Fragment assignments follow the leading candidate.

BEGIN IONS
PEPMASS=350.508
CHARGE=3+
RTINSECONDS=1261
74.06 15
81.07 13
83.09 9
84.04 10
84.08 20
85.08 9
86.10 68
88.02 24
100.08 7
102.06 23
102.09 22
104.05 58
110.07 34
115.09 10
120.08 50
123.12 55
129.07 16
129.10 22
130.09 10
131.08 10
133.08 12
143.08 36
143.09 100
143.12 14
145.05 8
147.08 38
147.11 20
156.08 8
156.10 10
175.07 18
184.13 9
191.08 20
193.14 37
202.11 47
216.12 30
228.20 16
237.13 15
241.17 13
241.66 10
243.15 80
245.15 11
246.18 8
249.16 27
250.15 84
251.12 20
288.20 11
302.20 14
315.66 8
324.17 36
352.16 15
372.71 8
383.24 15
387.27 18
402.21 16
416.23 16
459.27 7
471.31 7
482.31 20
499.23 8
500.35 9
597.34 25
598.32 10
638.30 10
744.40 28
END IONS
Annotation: imm M at 104.05, imm F at 120.08, a2 at 147.08, imm H at 110.07, y6 at 744.40, y5 at 597.34, y1-H2O at 129.10, y1 at 147.11, y4 at 482.31, imm K-NH3 at 84.08, b2 at 175.07, y3 at 383.24, y1++ at 74.06, internal-DVH at 352.16, y1-NH3 at 130.09, y4++ at 241.66, y2 at 246.18, y6++ at 372.71, internal-FDVH at 499.23
Candidates:
  SSMFDVHVK: 99%
Calculated mass: 1048.5012 Da | Explained intensity: 29% | Backbone bonds with an ion: 7 of 8 | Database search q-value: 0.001 | Source protein: Glycogen phosphorylase, brain form (PYGB, P11216) | Protein's organism: Homo sapiens

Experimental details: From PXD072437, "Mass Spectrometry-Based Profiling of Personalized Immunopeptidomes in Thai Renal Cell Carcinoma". The sample comes from Homo sapiens. Sample details: material: kidney tumour tissue; clinical group: renal cell carcinoma; extract: HLA class I immunopeptides (W6/32 immunoprecipitation); fraction: 2. Measurement was carried out with no protease digestion. The instrument used was Q Exactive HF.